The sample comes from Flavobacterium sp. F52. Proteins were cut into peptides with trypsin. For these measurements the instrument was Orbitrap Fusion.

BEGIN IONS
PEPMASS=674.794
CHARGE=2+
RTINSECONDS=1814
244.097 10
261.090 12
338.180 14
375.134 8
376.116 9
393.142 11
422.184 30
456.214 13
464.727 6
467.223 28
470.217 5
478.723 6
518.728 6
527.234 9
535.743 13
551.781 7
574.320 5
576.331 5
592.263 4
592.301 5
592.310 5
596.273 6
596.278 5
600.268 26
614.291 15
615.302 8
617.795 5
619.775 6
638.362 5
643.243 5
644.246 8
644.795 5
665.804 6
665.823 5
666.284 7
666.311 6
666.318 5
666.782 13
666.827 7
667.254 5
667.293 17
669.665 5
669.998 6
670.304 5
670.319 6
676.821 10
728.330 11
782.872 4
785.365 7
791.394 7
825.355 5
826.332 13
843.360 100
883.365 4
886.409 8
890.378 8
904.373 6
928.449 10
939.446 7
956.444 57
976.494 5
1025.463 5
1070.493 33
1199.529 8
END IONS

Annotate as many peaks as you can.
393.142	y3
338.180	b3
467.223	b4
614.291	b5
728.330	b6
843.360	b7
422.184	b7^2
956.444	b8
478.723	b8^2
1070.493	b9
535.743	b9^2
1199.529	b10
600.268	b10^2
261.090	y2-H2O
375.134	y3-H2O
376.116	y3-NH3
596.278	b5-H2O
825.355	b7-H2O
826.332	b7-NH3
470.217	b8-NH3^2
527.234	b9-NH3^2
928.449	a8
666.284	parent-NH3^2

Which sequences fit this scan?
{"SLHEFNDLNEM": "99%"}

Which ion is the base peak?
m/z 843.360 is labelled b7, which refers to the first 7 residues (SLHEFND), charge 1+.

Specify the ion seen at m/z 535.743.
m/z 535.743 is assigned as b9^2, that is, the first 9 residues (SLHEFNDLN), charge 2+.

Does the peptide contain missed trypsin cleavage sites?
Count: 0.